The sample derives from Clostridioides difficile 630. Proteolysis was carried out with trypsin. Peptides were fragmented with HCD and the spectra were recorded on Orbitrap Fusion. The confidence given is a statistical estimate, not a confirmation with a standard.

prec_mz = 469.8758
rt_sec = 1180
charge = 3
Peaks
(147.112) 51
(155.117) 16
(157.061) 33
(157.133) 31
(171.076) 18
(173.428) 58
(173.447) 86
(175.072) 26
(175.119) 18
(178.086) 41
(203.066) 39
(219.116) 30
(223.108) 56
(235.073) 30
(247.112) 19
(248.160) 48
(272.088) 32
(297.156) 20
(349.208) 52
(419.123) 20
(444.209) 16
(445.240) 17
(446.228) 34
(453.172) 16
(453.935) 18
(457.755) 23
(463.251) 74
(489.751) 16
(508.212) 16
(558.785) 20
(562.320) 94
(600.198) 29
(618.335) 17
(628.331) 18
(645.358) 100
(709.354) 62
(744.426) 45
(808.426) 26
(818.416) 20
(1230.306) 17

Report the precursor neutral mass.
It comes to 1406.606 Da, via (m/z − 1.00728) × 3.

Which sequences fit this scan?
YSDSM[+15.9949]VM[+15.9949]VNTTK
Chance of being right: 99%
Next best: none

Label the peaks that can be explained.
147.112 (y1); 248.160 (y2); 349.208 (y3); 463.251 (y4); 562.320 (y5); 709.354 (y6); 808.426 (y7); 600.198 (b5); 445.240 (y4-H2O); 446.228 (y4-NH3); 645.358 (y6-CH4SO); 744.426 (y7-CH4SO); 223.108 (a2)